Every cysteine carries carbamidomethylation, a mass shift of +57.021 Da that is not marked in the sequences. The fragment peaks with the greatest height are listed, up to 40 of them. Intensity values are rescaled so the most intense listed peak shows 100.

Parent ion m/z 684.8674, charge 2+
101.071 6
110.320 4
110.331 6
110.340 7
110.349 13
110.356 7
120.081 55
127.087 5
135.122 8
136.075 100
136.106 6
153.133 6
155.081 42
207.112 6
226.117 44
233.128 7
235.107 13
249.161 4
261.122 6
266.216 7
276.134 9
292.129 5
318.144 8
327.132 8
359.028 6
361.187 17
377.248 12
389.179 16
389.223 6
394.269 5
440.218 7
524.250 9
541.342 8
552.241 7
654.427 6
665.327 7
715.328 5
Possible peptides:
  YPGAYYIFQIK[+6.0201], probability 0.99
Formula: C63[13C]6H95N13O16 | Calculated monoisotopic mass: 1367.7221 Da | Precursor mass error: -1.4 ppm | Explained intensity: 88% | Cleavages seen: 9 of 10 | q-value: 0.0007 | Measured neutral mass: 1367.720 Da
Annotated peaks:
m/z 153.133: y1 +K[+6.0201]
m/z 266.216: y2 +I
m/z 394.269: y3 +Q
m/z 541.342: y4 +F
m/z 654.427: y5 +I
m/z 261.122: b2 +YP
m/z 318.144: b3 +G
m/z 389.179: b4 +A
m/z 552.241: b5 +Y
m/z 135.122: y1-H2O
m/z 136.106: y1-NH3
m/z 377.248: y3-NH3
m/z 233.128: a2
m/z 361.187: a4
m/z 524.250: a5
m/z 127.087: internal-PG-CO
m/z 155.081: internal-PG
m/z 207.112: internal-AY-CO
m/z 226.117: internal-PGA
m/z 235.107: internal-AY
m/z 276.134: internal-FQ
m/z 292.129: internal-GAY
m/z 327.132: internal-YY
m/z 440.218: internal-YYI
m/z 665.327: internal-PGAYYI
m/z 101.071: imm Q
m/z 120.081: imm F
m/z 136.075: imm Y

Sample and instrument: Species: Homo sapiens. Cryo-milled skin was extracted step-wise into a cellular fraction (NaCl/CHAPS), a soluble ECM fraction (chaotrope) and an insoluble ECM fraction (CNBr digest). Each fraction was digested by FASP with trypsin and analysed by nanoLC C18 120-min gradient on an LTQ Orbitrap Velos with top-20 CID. The digest was prepared with trypsin. Note that the instrument was LTQ Orbitrap Velos.